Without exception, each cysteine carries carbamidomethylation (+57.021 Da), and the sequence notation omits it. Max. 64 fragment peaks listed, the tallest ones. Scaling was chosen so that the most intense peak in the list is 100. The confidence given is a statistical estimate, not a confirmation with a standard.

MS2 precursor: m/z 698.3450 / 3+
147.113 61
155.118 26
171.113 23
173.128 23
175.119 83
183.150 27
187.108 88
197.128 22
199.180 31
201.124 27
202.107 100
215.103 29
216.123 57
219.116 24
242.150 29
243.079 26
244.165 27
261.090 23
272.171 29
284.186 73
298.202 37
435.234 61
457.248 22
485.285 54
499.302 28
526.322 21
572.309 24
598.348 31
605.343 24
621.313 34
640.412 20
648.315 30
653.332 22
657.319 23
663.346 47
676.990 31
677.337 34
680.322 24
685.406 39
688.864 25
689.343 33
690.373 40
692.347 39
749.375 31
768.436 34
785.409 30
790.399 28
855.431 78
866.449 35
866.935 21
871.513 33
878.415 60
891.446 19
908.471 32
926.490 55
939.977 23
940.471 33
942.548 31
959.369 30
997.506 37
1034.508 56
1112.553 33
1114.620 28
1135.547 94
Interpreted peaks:
147.113	y(1)
173.128	y(3)^2+
187.108	a(2)
215.103	b(2)
692.347	p-18^3+
785.409	y(7)
866.449	y(15)^2+
939.977	y(16)^2+
940.471	y(16)^2+ 13C
Matches:
- DVM(+15.99)DFIKDQSLSHESVVK: highly likely
Mods: oxidation on M3; Calculated monoisotopic mass: 2092.0147 Da; Mass error: -0.7 ppm; Intensity explained: 15%; Neutral mass: 2092.013 Da; Order not fixed by the main ion series: D1-V2, D4-L11, S12-S15

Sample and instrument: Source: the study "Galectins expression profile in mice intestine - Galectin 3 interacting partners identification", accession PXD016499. Organism: Mus musculus. Sample details: strain: C57BL/6; material: jejunum enterocytes. Proteins were cut into peptides with trypsin. Peptide fragmentation: HCD.